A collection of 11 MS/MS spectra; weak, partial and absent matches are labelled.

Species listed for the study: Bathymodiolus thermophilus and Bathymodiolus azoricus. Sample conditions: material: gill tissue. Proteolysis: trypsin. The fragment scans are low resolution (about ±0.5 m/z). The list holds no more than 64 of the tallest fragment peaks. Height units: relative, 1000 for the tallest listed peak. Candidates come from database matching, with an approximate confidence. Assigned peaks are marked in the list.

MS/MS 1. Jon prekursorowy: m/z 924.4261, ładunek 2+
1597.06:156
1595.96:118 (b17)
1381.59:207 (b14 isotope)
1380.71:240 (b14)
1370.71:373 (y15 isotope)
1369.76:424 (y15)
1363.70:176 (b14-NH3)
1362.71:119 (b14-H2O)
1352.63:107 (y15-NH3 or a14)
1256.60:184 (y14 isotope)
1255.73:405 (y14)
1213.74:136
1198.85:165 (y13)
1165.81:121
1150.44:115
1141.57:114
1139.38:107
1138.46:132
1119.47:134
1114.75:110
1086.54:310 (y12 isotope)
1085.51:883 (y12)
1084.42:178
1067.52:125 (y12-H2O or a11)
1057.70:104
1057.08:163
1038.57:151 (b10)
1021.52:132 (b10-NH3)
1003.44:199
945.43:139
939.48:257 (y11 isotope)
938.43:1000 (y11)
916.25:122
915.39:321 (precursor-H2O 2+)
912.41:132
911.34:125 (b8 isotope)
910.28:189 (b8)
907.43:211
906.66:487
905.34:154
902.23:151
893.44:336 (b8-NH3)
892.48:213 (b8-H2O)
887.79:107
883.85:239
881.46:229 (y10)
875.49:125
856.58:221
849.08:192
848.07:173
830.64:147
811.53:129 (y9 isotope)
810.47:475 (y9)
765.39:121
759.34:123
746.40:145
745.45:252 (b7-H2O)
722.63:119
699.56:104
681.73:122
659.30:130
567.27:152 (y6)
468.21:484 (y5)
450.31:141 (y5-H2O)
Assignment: MM(ox)TVNGLFGAGDAVGGTPH
Reliability: 60%
Other candidates: M(ox)MTVNGLFGAGDAVGGTPH, 40%
Same sequence; the site is what is uncertain.

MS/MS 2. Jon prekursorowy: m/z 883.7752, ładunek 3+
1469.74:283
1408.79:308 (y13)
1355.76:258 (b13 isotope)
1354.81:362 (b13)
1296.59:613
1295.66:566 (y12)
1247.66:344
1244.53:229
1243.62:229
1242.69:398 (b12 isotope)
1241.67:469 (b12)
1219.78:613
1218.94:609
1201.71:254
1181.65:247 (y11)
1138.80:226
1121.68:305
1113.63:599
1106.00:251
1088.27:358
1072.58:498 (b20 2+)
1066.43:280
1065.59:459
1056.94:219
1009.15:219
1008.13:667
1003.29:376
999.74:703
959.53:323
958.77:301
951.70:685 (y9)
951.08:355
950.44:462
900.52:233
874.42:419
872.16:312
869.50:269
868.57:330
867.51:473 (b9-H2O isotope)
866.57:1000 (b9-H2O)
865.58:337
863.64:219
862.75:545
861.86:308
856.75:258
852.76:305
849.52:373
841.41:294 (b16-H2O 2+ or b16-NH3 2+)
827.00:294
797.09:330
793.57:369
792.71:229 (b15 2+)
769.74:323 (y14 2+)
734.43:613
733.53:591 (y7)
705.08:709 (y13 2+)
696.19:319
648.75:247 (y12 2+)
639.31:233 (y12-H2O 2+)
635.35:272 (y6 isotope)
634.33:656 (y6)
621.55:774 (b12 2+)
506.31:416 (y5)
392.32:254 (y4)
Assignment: VIGNSGDKIDIELNDN(deam)AFVQNSASK
Reliability: 65%
Other candidates: VIGNSGDKIDIELNDNAFVQ(deam)NSASK, 15%; VIGNSGDKIDIELN(deam)DNAFVQNSASK, 10%
Same sequence; the site is what is uncertain.

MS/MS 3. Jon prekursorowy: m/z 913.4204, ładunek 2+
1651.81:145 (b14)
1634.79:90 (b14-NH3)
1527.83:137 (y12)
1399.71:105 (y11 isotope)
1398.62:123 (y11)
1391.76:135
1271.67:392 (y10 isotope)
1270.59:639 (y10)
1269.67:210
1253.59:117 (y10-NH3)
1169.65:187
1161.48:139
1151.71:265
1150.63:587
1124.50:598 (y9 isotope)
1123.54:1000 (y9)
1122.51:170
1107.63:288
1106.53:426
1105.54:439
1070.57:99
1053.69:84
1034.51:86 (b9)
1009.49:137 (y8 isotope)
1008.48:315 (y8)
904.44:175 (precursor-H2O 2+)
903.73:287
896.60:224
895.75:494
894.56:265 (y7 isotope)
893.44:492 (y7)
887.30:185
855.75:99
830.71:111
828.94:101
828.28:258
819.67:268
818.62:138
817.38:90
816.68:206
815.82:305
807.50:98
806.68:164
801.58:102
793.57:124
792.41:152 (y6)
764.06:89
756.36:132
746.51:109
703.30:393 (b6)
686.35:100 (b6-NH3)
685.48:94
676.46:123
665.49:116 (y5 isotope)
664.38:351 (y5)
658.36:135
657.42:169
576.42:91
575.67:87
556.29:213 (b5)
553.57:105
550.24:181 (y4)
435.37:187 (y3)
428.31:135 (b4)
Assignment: GLQEQFN(deam)DTQNDFIR
Reliability: 90%
Other candidates: GLQEQFNDTQN(deam)DFIR, 5%
Same sequence; the site is what is uncertain.
Calculated monoisotopic mass: 1824.8279 Da
Intensity explained: 47%
Cleavages seen: 11 of 14

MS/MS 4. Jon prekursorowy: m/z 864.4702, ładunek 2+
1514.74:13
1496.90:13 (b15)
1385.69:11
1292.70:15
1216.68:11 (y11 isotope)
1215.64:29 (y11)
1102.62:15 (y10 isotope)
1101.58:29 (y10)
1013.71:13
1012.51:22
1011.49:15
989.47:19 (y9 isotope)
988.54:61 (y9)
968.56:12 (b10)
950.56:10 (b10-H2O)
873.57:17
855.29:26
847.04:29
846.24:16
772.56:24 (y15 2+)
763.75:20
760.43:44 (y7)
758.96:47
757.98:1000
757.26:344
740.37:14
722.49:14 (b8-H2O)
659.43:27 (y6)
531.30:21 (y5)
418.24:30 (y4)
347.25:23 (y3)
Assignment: LAGTGLNLDLTQIAN(deam)GR
Reliability: 98%
Calculated monoisotopic mass: 1726.9214 Da
Intensity explained: 19%
Cleavages seen: 10 of 16

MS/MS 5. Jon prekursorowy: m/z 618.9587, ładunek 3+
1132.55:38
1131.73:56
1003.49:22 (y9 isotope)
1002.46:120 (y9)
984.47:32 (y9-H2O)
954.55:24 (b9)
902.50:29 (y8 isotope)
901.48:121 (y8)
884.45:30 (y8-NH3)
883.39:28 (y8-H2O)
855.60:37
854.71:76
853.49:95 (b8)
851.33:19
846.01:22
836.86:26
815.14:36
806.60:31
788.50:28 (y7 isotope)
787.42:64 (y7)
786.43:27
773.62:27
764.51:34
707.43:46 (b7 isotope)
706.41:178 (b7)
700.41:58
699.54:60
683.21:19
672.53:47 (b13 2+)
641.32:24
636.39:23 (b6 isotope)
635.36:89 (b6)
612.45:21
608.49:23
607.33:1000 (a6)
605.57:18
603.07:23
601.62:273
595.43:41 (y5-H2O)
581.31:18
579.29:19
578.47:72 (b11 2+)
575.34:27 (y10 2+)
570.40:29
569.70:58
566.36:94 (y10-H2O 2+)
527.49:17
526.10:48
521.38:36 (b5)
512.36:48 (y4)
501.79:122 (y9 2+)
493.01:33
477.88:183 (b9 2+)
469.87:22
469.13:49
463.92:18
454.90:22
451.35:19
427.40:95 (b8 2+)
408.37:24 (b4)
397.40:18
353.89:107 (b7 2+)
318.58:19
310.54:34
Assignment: HAQALNAFTNSSTN(deam)SYK
Reliability: 85%
Other candidates: HAQALNAFTN(deam)SSTNSYK, 10%
Same sequence; the site is what is uncertain.
Calculated monoisotopic mass: 1853.8544 Da
Intensity explained: 67%
Cleavages seen: 9 of 16

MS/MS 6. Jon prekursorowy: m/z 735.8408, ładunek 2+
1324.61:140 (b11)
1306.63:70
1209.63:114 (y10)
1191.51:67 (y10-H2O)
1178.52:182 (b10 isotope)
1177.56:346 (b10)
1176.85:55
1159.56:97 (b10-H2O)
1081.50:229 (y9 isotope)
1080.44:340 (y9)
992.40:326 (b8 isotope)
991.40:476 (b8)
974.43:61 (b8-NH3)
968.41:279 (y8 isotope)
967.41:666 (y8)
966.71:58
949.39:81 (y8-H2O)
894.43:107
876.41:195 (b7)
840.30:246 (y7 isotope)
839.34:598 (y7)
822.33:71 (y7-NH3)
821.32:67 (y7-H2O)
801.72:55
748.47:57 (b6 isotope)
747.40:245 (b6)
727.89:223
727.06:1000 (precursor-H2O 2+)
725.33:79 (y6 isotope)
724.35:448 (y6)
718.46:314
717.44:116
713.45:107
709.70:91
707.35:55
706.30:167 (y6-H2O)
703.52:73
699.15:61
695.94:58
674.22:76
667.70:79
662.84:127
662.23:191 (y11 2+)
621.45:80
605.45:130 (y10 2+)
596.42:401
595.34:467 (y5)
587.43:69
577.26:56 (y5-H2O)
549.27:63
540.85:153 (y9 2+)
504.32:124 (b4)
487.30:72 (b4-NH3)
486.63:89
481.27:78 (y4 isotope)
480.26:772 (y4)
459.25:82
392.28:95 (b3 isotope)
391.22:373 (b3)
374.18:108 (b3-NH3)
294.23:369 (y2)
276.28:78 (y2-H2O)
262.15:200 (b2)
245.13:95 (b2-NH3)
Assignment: FNELKDEN(deam)GEFK
Reliability: 99%
Calculated monoisotopic mass: 1469.6674 Da
Intensity explained: 80%
Cleavages seen: 10 of 11

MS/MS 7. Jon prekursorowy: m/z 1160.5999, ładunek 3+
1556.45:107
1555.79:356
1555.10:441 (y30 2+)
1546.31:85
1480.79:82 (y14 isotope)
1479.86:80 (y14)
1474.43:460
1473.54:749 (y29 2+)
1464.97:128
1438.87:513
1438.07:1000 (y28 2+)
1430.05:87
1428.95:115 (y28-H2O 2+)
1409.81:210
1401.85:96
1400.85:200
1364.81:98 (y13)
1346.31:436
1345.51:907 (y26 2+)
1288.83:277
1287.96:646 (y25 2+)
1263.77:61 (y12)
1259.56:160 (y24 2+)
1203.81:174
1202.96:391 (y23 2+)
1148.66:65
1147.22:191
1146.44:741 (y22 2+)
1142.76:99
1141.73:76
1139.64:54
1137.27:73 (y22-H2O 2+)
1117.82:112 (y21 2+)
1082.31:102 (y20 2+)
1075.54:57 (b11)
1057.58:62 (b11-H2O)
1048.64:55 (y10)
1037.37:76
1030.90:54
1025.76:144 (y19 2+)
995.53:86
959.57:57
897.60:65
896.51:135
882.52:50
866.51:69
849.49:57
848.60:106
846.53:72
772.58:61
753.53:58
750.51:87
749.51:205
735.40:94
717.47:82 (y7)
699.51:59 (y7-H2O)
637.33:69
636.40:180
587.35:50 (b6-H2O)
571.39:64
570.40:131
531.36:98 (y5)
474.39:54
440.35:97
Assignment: IGTVYAGQN(deam)GIIGALTENLIDTSKESDADISALK with an M+1 precursor
Reliability: 50%
Other candidates: IGTVYAGQNGIIGALTEN(deam)LIDTSKESDADISALK with an M+1 precursor, 35%

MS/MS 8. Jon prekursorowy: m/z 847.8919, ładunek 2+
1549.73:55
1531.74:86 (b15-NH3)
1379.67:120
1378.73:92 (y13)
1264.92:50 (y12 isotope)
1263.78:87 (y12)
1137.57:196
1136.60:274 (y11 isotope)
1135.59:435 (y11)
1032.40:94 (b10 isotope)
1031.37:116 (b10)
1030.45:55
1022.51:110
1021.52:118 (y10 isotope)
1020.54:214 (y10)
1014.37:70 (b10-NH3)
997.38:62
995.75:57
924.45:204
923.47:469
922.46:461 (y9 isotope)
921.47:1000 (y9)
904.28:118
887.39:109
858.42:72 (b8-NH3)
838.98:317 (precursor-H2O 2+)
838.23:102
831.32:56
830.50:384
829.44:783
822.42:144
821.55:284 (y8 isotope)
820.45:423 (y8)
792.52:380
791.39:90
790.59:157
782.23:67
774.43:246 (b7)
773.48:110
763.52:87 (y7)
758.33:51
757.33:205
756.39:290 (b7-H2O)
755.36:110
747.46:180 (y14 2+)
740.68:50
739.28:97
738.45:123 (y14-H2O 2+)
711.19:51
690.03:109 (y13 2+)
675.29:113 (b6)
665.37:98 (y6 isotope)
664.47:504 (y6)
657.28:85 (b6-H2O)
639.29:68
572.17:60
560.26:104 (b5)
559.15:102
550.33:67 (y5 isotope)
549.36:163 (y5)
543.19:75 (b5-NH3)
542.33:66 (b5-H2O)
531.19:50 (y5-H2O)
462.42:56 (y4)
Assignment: NSDN(deam)QDVTGVDSTTIK
Reliability: 65%
Other candidates: NSDNQ(deam)DVTGVDSTTIK, 30%
Same sequence; the site is what is uncertain.

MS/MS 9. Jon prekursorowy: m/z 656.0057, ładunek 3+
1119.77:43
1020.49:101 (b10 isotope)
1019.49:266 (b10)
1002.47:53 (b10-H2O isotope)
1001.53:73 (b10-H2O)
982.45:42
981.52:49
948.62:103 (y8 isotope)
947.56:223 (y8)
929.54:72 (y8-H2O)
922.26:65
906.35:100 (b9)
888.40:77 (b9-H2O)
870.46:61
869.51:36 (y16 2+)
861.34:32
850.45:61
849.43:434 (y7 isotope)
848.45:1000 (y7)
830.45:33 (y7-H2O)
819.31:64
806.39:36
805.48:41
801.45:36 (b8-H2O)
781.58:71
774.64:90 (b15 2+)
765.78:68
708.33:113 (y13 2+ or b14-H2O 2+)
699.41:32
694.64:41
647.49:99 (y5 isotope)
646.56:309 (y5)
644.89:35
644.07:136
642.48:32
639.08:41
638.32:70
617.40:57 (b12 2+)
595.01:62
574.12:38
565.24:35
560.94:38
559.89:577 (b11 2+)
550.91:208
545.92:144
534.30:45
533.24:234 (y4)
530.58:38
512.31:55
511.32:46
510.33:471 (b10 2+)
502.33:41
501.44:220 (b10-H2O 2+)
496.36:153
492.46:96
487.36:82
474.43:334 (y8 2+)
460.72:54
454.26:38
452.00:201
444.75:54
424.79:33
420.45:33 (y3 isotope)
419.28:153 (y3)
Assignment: EVADHAPVSIVN(deam)SINPFR
Reliability: 95%
Calculated monoisotopic mass: 1964.9956 Da
Intensity explained: 68%
Cleavages seen: 8 of 17

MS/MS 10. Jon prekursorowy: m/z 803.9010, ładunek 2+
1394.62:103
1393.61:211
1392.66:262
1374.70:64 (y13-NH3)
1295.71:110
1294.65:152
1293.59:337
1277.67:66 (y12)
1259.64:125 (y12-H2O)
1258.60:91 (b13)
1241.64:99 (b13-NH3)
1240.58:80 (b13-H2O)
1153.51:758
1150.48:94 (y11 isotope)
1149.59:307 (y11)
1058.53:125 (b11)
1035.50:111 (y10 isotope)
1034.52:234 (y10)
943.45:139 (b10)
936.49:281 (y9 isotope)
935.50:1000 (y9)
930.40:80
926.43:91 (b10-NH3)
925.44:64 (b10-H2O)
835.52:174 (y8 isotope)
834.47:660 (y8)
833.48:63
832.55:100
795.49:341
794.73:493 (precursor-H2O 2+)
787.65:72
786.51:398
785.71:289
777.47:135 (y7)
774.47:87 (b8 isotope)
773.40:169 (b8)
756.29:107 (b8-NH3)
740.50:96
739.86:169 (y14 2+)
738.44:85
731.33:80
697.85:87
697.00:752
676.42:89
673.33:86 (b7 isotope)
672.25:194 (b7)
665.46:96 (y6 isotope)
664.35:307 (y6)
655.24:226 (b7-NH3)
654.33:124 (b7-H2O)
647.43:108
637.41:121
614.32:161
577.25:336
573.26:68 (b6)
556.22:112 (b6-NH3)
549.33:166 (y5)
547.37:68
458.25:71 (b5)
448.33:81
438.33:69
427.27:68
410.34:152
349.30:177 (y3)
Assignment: GASNQDVTGLN(deam)SITTK
Reliability: 99%
Calculated monoisotopic mass: 1605.7846 Da
Intensity explained: 54%
Cleavages seen: 10 of 15

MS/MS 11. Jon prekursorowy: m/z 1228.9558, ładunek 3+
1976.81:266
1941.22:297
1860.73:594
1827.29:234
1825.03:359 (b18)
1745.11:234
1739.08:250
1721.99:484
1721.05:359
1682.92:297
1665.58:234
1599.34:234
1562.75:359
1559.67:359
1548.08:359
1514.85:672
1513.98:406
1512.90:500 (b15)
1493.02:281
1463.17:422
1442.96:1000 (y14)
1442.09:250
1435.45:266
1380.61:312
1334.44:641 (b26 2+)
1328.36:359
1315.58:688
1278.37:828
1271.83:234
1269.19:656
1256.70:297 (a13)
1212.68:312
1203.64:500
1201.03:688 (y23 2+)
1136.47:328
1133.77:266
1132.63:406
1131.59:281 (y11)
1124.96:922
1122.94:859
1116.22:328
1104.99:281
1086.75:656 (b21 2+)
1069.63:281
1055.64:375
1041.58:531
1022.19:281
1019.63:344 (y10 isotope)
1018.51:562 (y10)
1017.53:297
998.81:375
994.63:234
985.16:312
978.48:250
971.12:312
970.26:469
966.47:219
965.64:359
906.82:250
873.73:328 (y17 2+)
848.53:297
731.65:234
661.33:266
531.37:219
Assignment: VRDLAGNGVVESSNNQAIDTMAPTLIISDDN(deam)VGAVK
Reliability: 20%
Other candidates: VRDLAGN(deam)GVVESSNNQAIDTMAPTLIISDDNVGAVK, 15%; VRDLAGNGVVESSNNQAIDTMAPTLIISDDNVGAVK with an M+1 precursor, 10%; VRDLAGNGVVESSNN(deam)QAIDTMAPTLIISDDNVGAVK, 5%